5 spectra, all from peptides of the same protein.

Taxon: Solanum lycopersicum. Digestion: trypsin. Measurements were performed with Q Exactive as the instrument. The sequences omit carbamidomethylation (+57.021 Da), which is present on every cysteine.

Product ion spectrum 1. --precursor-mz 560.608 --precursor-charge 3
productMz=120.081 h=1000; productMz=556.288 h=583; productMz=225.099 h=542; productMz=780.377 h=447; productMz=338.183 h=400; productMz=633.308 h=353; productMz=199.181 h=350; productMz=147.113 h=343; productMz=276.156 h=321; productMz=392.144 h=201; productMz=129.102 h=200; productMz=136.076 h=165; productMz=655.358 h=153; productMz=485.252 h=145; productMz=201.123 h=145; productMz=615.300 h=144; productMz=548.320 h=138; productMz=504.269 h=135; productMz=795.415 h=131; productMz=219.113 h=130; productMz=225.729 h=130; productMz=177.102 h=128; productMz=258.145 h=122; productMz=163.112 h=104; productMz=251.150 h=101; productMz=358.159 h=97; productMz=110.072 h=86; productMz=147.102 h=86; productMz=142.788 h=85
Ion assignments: imm H (110.072); imm F (120.081); y1-18 (129.102); y1 (147.113); internal-FA (219.113); b2 (225.099); internal-HI (251.150); y2-18 (258.145); y2 (276.156); b3 (338.183); internal-EDI (358.159); internal-FED (392.144); b4 (485.252); y4 (504.269); b5 (556.288); y5-18 (615.300); y5 (633.308); b6 (655.358); y6 (780.377)
Rank 1: SHIFAVNMFEDIEK
Reliability: 99%
Other candidates: n/a

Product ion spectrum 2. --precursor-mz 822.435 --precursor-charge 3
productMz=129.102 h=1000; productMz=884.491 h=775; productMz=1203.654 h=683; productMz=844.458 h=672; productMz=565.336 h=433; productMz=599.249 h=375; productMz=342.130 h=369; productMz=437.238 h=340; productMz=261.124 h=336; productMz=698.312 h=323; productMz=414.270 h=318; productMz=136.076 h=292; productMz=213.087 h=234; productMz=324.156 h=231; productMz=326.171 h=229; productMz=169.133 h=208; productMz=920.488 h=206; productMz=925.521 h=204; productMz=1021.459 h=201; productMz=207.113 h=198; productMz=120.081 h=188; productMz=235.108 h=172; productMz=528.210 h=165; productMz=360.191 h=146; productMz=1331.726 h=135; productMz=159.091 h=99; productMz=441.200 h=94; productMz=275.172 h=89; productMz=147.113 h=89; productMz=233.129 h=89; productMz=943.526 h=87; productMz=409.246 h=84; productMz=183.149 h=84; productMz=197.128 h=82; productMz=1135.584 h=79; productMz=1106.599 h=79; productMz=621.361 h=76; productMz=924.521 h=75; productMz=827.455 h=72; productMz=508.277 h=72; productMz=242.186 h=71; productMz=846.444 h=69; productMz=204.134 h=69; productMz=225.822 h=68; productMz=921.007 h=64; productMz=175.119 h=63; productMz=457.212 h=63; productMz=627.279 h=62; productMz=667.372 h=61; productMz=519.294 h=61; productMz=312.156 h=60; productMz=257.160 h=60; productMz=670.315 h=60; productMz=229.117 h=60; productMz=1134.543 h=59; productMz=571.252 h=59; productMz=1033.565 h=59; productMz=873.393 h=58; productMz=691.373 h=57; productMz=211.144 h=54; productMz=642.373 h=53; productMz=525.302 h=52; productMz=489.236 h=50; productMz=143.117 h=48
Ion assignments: y1-18 (129.102); imm Y (136.076); y1 (147.113); imm W (159.091); a2 (169.133); b2 (197.128); y2-18 (257.160); y2 (275.172); b3 (312.156); internal-PPE (324.156); internal-PVE (326.171); internal-PDE (342.130); internal-PYV (360.191); internal-PPEI (437.238); b4 (441.200); internal-PVEM (457.212); y4 (519.294); internal-PDEW (528.210); internal-PPEIK (565.336); internal-PDEWA (599.249); b5 (627.279); a6 (670.315); b6 (698.312); y14-17^2+ (827.455); y7 (844.458); y15^2+ (884.491); y8-18 (925.521); y8 (943.526); b9 (1021.459); y9 (1106.599); b10 (1134.543); y10 (1203.654); y11 (1331.726)
Rank 1: VPDEWAPPEIKPYVPVEMLQK
Reliability: 90%
Other candidates: n/a

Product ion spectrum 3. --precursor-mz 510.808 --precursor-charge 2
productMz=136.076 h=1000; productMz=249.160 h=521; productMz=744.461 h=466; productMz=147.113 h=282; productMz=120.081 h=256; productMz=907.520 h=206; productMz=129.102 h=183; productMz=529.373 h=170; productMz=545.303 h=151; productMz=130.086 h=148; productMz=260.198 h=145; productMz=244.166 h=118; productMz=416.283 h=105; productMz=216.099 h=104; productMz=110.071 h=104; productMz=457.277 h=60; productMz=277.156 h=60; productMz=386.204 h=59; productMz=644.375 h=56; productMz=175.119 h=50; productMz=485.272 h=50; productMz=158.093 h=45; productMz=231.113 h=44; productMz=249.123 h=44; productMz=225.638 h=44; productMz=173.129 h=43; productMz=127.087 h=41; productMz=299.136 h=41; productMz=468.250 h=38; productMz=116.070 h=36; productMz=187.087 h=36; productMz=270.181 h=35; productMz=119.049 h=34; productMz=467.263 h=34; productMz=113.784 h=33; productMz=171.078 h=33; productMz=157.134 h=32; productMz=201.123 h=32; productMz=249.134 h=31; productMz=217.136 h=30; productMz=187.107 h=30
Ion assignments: y1-18 (129.102); y1-17 (130.086); imm Y (136.076); y1 (147.113); internal-SQ (216.099); a2 (249.160); y2 (260.198); internal-LGV (270.181); b2 (277.156); internal-SQLG (386.204); y4 (416.283); y5 (529.373); y7 (744.461); y8 (907.520)
Rank 1: IYSQLGVIK
Reliability: 99%
Other candidates: n/a

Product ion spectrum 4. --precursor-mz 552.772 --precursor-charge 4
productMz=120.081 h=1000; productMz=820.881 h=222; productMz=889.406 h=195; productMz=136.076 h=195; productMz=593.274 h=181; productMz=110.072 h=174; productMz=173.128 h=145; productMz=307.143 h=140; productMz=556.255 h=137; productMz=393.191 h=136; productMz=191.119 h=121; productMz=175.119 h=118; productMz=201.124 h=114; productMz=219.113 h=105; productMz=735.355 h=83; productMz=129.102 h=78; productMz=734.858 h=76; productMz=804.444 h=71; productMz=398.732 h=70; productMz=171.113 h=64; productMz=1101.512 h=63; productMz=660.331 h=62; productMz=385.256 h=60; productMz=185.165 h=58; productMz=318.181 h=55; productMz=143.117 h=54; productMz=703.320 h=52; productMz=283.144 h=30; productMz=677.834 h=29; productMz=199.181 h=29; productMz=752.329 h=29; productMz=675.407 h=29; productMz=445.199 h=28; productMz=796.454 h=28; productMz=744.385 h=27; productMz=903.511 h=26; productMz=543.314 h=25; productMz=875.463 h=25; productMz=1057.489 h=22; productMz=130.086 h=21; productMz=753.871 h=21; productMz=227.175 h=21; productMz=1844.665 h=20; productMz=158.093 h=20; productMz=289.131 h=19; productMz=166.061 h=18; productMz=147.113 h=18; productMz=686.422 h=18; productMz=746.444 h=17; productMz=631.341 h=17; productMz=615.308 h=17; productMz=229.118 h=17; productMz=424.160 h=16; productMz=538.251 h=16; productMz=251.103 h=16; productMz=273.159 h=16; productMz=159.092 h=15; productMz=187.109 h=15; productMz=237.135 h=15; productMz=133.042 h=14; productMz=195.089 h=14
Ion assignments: imm H (110.072); imm F (120.081); imm Y (136.076); internal-AV-28 (143.117); y1-17 (158.093); internal-AV (171.113); y1 (175.119); internal-VS (187.109); a2 (191.119); internal-HG (195.089); b2 (219.113); internal-YS (251.103); y2-17 (289.131); b3 (318.181); y3 (393.191); internal-HGDN (424.160); y4-18 (538.251); y4 (556.255); y15^3+ (593.274); b12^2+ (660.331); y11^2+ (677.834); y5 (703.320); y12^2+ (734.858); y12^2+ M+1 (735.355); y14^2+ (820.881); y9 (1101.512)
Rank 1: FAVIHGDNPRPDVSFYSMR
Reliability: 99%
Other candidates: n/a

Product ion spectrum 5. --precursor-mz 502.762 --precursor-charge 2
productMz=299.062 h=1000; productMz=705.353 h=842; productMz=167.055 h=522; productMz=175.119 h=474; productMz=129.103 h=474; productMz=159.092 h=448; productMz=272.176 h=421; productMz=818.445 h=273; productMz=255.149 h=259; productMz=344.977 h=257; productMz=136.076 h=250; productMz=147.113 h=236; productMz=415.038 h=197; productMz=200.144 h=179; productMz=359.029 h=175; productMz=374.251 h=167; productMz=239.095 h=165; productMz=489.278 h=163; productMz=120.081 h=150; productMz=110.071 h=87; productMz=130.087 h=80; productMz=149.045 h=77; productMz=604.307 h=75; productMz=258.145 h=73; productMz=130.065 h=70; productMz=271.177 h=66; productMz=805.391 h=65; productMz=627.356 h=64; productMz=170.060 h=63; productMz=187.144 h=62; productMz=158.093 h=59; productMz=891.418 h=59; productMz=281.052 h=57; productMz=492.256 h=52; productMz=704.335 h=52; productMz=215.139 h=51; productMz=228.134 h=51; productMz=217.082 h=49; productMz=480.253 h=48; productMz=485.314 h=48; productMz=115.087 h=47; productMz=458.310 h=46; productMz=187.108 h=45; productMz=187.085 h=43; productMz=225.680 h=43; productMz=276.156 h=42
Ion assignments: y1-17 (158.093); imm W (159.092); y1 (175.119); a2 (272.176); y3 (374.251); y4 (489.278); y5 (604.307); y6 (705.353); y7 (818.445)
Rank 1: WLTDDKAR
Reliability: 99%
Other candidates: n/a

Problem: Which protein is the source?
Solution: Eukaryotic translation initiation factor 3 subunit B (LOC101267059, A0A3Q7EK17).

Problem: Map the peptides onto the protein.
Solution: IYSQLGVIK (85-93), SHIFAVNMFEDIEK (137-150), VPDEWAPPEIKPYVPVEMLQK (154-174), WLTDDKAR (175-182), FAVIHGDNPRPDVSFYSMR (477-495).

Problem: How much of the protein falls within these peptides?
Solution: The covered part amounts to 71 of 717 residues (10%).